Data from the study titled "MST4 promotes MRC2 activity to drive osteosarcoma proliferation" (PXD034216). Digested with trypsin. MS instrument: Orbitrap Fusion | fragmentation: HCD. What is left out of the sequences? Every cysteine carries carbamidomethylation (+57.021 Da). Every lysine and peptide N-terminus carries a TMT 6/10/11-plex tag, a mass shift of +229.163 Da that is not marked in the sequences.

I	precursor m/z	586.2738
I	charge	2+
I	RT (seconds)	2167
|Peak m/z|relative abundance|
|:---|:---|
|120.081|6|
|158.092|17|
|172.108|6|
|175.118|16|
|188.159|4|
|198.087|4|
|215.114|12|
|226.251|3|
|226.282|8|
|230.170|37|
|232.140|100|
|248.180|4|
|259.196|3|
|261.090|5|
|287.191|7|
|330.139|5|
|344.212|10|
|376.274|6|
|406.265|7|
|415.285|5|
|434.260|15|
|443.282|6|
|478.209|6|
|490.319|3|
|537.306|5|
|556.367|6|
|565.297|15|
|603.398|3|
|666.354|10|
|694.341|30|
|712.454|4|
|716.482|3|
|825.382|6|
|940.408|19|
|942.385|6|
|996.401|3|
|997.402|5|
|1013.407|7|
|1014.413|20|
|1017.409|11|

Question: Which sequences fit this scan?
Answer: GFMEMN(deam)GR
How sure: almost certain, 99%

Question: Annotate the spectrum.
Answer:
m/z 232.14: y2+
m/z 230.17: tag ion
m/z 694.34: b4+
m/z 940.41: b6+
m/z 158.09: y1-NH3+
m/z 175.12: y1+
m/z 434.26: b2+
m/z 565.30: b3+
m/z 215.11: y2-NH3+
m/z 287.19: b1+
m/z 406.27: a2+
m/z 478.21: y4+
m/z 120.08: imm(F)
m/z 825.38: b5+
m/z 537.31: a3+
m/z 261.09: ME internal
m/z 330.14: y3-NH3+
m/z 259.20: a1+

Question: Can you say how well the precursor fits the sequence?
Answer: A theoretical m/z of 586.2755 puts the error at -2.9 ppm.